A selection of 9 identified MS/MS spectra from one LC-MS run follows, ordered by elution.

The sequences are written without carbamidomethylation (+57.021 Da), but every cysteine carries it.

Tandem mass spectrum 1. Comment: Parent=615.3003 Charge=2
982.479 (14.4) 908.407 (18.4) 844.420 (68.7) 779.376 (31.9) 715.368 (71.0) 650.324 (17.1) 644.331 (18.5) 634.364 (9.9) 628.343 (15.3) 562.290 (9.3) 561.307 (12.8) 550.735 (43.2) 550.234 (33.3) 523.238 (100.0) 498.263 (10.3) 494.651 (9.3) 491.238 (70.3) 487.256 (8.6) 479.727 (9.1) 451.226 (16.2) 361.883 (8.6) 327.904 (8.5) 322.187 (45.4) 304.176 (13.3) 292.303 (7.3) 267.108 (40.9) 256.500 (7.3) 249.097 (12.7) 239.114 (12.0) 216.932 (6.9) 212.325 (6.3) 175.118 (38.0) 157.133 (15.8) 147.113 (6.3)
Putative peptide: AIHEAM(ox)GSLER
P(correct): 99%
Error: -0.8 ppm
Bond coverage: 5 of 10
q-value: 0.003
Residues the ladder does not order: A1-I2, A5-M6, G7-E10
Annotation: 523.238 (y9++) | 715.368 (y7-CH4SO) | 491.238 (y9-CH4SO++) | 322.187 (b3) | 175.118 (y1) | 779.376 (y7) | 644.331 (y6-CH4SO) | 908.407 (y8) | 451.226 (b4) | 157.133 (a2) | 304.176 (b3-H2O) | 561.307 (y5) | 487.256 (y4-NH3)

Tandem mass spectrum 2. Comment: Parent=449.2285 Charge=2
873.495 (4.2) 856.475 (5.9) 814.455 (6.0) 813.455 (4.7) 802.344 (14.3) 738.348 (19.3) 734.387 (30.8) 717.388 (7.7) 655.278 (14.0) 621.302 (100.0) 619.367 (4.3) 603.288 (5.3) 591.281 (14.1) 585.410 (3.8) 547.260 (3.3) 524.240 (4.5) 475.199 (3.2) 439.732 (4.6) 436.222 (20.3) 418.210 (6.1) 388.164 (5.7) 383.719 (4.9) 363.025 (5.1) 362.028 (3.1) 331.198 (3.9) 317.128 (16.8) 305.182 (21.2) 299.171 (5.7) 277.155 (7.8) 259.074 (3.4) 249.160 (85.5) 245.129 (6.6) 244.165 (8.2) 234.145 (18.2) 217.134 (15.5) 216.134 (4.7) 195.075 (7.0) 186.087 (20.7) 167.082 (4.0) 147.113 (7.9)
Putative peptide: YLGQMASK
P(correct): 99%
Error: -0.2 ppm
Bond coverage: 6 of 7
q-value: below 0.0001
Taxon: Bdellovibrio bacteriovorus
Residues the ladder does not order: G3-Q4
Annotation: 621.302 (y6) | 249.160 (a2) | 734.387 (y7) | 305.182 (y3) | 186.087 (GQ internal) | 436.222 (y4) | 234.145 (y2) | 317.128 (GQM internal) | 147.113 (y1) | 277.155 (b2) | 418.210 (y4-H2O) | 299.171 (LGQ internal) | 388.164 (GQMA internal) | 603.288 (y6-H2O) | 216.134 (y2-H2O) | 547.260 (y5-NH3)

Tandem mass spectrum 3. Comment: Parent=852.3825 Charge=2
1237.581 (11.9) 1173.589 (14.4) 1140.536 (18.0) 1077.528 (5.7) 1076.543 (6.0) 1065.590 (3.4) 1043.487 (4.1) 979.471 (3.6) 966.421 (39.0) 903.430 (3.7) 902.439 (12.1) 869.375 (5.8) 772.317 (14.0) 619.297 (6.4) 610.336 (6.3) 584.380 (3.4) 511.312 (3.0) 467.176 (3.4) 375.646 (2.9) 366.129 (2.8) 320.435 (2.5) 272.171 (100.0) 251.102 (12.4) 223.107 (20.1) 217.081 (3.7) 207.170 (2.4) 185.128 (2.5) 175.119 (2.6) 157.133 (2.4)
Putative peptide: SYDTPPPPM(ox)EVSDPR
P(correct): 99%
Error: -0.2 ppm
Bond coverage: 7 of 14
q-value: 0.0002
Taxon: Bdellovibrio bacteriovorus
Residues the ladder does not order: S1-Y2, P7-D13
Annotation: 272.171 (y2) | 223.107 (a2) | 1140.536 (y10) | 1173.589 (y11-CH4SO) | 251.102 (b2) | 1237.581 (y11) | 619.297 (y11++) | 1076.543 (y10-CH4SO) | 1043.487 (y9) | 217.081 (DT internal) | 467.176 (b4) | 366.129 (b3) | 175.119 (y1)

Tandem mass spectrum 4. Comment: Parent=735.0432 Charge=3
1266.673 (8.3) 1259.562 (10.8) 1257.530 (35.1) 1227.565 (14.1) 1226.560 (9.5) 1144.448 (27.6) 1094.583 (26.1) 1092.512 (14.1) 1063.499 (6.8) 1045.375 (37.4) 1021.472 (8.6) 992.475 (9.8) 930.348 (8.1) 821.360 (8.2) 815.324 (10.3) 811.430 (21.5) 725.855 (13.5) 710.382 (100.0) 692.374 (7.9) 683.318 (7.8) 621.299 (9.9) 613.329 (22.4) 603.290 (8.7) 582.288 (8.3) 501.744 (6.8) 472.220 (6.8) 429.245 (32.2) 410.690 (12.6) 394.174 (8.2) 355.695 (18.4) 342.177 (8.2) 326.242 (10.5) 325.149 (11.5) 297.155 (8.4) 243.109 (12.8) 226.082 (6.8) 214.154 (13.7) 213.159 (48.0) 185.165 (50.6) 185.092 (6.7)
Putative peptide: QNVFPDHVTAPSVTPPSPGQK
P(correct): 90%
Error: +0.4 ppm
Bond coverage: 8 of 20
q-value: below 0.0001
Taxon: Bdellovibrio bacteriovorus
Residues the ladder does not order: Q1-N2, F4-V8, T9-A10, P11-V13, P16-S17, P18-K21
Annotation: 710.382 (y7) | 429.245 (y4) | 1094.583 (y11) | 613.329 (y6) | 811.430 (y8) | 355.695 (y7++) | 1092.512 (b10-NH3) | 243.109 (b2) | 410.690 (b7-H2O++) | 325.149 (b3-NH3) | 621.299 (PDHVTA internal) | 1021.472 (b9-NH3) | 1266.673 (y13) | 821.360 (b7-NH3) | 342.177 (b3) | 692.374 (y7-H2O) | 683.318 (b6-H2O) | 472.220 (b4-NH3) | 226.082 (b2-NH3) | 185.092 (PS internal)

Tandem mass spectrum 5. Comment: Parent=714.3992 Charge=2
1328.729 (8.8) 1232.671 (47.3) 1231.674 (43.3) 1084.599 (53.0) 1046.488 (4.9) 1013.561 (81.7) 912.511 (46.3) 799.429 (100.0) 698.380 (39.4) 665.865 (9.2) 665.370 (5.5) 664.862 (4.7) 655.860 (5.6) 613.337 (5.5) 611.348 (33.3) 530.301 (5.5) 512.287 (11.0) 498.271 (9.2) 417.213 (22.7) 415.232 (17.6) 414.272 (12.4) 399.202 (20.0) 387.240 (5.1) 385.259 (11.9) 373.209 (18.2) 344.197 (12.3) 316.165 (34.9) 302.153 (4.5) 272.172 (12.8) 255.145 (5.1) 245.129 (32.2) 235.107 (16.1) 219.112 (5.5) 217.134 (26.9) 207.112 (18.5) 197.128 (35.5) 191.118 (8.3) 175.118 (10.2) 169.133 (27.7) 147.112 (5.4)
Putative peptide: VPFATITSPELPR
P(correct): 99%
Error: +1.3 ppm
Bond coverage: 11 of 12
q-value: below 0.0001
Taxon: Bdellovibrio bacteriovorus
Residues the ladder does not order: P9-E10
Annotation: 799.429 (y7) | 1013.561 (y9) | 1084.599 (y10) | 1232.671 (y11 13C) | 912.511 (y8) | 1231.674 (y11) | 698.380 (y6) | 197.128 (b2) | 316.165 (PFA internal) | 611.348 (y5) | 245.129 (PF internal) | 169.133 (a2) | 217.134 (PF-CO internal) | 417.213 (PFAT internal) | 415.232 (b4) | 272.172 (y2) | 344.197 (b3) | 385.259 (y3) | 175.118 (y1) | 498.271 (b5-H2O) | 1328.729 (y12) | 191.118 (FA-CO internal) | 655.860 (y12-H2O++) | 219.112 (FA internal) | 387.240 (a4) | 255.145 (y2-NH3) | 664.862 (y12++)

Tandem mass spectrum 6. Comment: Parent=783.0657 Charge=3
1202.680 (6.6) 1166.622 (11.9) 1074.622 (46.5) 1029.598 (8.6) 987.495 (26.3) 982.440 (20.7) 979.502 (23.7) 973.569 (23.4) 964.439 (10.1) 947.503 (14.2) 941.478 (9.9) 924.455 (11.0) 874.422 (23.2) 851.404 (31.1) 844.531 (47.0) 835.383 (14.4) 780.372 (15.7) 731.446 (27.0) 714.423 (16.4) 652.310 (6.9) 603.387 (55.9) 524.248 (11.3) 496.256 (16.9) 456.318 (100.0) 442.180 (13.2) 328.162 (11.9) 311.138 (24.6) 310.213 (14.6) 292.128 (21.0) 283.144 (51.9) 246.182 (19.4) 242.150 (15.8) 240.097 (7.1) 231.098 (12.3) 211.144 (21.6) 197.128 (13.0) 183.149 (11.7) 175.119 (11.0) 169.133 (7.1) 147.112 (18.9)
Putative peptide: FYGGVQQAMYQTELQFPLVK
P(correct): 99%
Error: +1.5 ppm
Bond coverage: 15 of 19
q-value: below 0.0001
Taxon: Bdellovibrio bacteriovorus
Residues the ladder does not order: F1-Y2, G3-V5, P17-L18
Annotation: 456.318 (y4) | 603.387 (y5) | 283.144 (a2) | 844.531 (y7) | 1074.622 (y9) | 851.404 (b8) | 731.446 (y6) | 311.138 (b2) | 973.569 (y8) | 211.144 (PL internal) | 292.128 (YQ internal) | 982.440 (b9) | 246.182 (y2) | 147.112 (y1) | 496.256 (a5) | 714.423 (y6-NH3) | 242.150 (LQ internal) | 780.372 (b7) | 310.213 (PLV internal) | 231.098 (TE internal) | 328.162 (QQA internal) | 183.149 (PL-CO internal) | 524.248 (b5) | 964.439 (b9-H2O) | 652.310 (b6) | 1202.680 (y10)

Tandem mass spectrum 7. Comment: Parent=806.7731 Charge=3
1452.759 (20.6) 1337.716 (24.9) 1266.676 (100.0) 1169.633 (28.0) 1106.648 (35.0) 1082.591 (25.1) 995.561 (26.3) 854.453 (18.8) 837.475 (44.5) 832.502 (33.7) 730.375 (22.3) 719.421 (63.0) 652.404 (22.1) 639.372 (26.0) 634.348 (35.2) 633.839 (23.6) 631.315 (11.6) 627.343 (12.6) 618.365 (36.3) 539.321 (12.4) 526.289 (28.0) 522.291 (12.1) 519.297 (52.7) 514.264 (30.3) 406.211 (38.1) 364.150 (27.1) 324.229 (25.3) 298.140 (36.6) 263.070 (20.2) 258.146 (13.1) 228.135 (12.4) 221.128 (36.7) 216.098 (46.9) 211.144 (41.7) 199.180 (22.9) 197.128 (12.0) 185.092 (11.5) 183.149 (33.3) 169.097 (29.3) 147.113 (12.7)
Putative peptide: VSEPIISQINAPSSYLTVLMQK
P(correct): 99%
Error: +4.1 ppm
Bond coverage: 14 of 21
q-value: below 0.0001
Taxon: Bdellovibrio bacteriovorus
Residues the ladder does not order: V1-I5, S7-Q8, I9-N10, M20-Q21
Annotation: 1266.676 (y11) | 719.421 (y6) | 519.297 (y4) | 216.098 (SQ internal) | 211.144 (PI internal) | 406.211 (y3) | 298.140 (b3-H2O) | 618.365 (y5) | 832.502 (y7) | 183.149 (PI-CO internal) | 169.097 (b2-H2O) | 1169.633 (y10) | 526.289 (b5) | 995.561 (y8) | 639.372 (b6) | 324.229 (PII internal) | 1082.591 (y9) | 1337.716 (y12) | 633.839 (y11++) | 652.404 (PIISQI internal) | 854.453 (b8) | 258.146 (y2-NH3) | 147.113 (y1) | 539.321 (PIISQ internal) | 228.135 (IN internal) | 185.092 (PS internal)

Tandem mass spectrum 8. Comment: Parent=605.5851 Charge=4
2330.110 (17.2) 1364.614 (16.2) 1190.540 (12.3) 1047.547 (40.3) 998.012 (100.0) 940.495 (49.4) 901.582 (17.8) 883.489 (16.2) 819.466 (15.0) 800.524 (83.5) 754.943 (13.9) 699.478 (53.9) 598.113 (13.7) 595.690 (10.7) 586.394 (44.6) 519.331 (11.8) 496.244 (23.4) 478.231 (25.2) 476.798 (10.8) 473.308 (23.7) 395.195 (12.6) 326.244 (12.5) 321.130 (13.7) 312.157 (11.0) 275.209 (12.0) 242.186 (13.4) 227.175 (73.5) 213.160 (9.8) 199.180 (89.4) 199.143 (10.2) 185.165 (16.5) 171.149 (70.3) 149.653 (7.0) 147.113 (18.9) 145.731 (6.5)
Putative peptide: ILVVDDEESIREFLEIMLKK
P(correct): 90%
Error: +1.4 ppm
Bond coverage: 7 of 19
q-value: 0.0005
Residues the ladder does not order: D6-I16, M17-L18
Annotation: 998.012 (y16++) | 199.180 (a2) | 227.175 (b2) | 171.149 (VV-CO internal) | 940.495 (y15++) | 1047.547 (y17++) | 147.113 (y1) | 185.165 (LV-CO internal) | 242.186 (LK internal) | 326.244 (b3) | 275.209 (y2) | 519.331 (y4) | 199.143 (VV internal) | 213.160 (LV internal)

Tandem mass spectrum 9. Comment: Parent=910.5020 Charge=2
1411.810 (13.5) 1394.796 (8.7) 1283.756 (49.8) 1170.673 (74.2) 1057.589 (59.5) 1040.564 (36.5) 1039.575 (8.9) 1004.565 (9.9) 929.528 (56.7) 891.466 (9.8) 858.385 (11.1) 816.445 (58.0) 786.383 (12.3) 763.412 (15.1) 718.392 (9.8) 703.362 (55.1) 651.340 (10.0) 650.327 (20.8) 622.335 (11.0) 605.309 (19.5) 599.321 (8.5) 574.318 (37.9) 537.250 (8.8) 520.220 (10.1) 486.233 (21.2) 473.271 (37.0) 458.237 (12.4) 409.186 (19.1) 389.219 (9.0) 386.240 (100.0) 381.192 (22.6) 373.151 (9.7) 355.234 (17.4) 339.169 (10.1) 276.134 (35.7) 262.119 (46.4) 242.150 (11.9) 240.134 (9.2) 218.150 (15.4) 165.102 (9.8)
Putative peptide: GGFFQLLQLLETSPAAK
P(correct): 99%
Error: +0.8 ppm
Bond coverage: 12 of 16
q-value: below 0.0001
Taxon: Bdellovibrio bacteriovorus
Residues the ladder does not order: G1-F3, P14-A15, A16-K17
Annotation: 386.240 (y4) | 1170.673 (y11) | 1057.589 (y10) | 816.445 (y8) | 929.528 (y9) | 703.362 (y7) | 1283.756 (y12) | 262.119 (b3) | 574.318 (y6) | 473.271 (y5) | 1040.564 (y10-NH3) | 276.134 (FQ internal) | 381.192 (a4) | 650.327 (b6) | 409.186 (b4) | 355.234 (QLL internal) | 218.150 (y2) | 763.412 (b7) | 1411.810 (y13) | 242.150 (QL internal) | 622.335 (a6) | 520.220 (b5-NH3) | 1004.565 (b9) | 891.466 (b8) | 240.134 (PAA internal) | 389.219 (FQL internal) | 1039.575 (y10-H2O) | 537.250 (b5) | 1394.796 (y13-NH3)

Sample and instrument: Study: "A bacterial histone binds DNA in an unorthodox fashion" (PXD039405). Recorded for this sample: organism: Bdellovibrio bacteriovorus; material: cells; extract: whole cell extract; method: Q Exactive, HCD, 120 min gradient. Peptides were produced with trypsin as the protease. Precursors were fragmented using HCD.